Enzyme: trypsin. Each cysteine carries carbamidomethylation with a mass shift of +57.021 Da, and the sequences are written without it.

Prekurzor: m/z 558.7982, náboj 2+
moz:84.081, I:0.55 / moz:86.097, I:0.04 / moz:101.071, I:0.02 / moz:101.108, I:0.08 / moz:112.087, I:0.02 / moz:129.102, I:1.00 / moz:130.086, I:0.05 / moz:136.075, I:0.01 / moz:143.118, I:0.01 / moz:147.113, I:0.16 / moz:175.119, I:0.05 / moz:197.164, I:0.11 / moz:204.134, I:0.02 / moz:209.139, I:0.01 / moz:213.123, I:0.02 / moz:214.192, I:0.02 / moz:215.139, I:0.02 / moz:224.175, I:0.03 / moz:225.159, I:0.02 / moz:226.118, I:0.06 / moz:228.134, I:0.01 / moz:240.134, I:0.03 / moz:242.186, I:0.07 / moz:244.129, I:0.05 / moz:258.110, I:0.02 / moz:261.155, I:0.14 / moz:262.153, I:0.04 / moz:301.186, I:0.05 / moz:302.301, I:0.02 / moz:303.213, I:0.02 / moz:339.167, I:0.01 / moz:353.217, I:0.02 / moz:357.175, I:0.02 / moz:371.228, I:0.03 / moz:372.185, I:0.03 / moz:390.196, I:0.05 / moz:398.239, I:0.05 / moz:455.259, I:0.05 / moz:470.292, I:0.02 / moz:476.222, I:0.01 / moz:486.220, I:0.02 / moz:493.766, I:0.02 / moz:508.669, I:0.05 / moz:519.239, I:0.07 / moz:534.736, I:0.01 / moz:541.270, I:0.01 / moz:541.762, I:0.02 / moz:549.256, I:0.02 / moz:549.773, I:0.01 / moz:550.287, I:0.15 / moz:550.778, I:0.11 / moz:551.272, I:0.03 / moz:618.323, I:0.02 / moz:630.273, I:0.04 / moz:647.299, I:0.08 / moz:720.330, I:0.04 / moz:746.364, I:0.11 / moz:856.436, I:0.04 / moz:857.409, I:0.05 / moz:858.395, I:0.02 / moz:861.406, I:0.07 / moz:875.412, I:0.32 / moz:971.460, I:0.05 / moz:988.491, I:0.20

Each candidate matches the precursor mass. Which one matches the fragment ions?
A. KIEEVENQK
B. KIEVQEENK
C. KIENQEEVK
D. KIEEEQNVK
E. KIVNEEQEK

B. Matched ions (b and y): 6 for A, 12 for B, 6 for C, 6 for D and 4 for E.

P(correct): 99%
Identified fragments: 129.102 (y1-H2O); 84.081 (K-NH3 immonium); 875.412 (y7); 988.491 (y8); 147.113 (y1); 550.287 (precursor-NH3++); 261.155 (y2); 746.364 (y6); 101.108 (a1); 647.299 (y5); 242.186 (b2); 519.239 (y4); 244.129 (y2-NH3); 971.460 (y8-NH3); 857.409 (y7-H2O); 390.196 (y3); 130.086 (y1-NH3); 856.436 (b7); 86.097 (L/I immonium); 630.273 (y5-NH3); 371.228 (b3); 224.175 (b2-H2O); 372.185 (y3-H2O); 225.159 (b2-NH3); 486.220 (int(EVQE)); 470.292 (b4); 101.071 (Q immonium); 353.217 (b3-H2O); 357.175 (int(EVQ)); 858.395 (y7-NH3); 214.192 (a2); 258.110 (int(QE)); 339.167 (int(EVQ-H2O)); 228.134 (int(VQ))
Likely co-fragmented peptide: KQNEYGPPGK (2+, m/z 559.29): 204.134 (y2); 301.186 (y3); 398.239 (y4); 455.259 (y5); 618.323 (y6); 720.330 (b6); 861.406 (y8)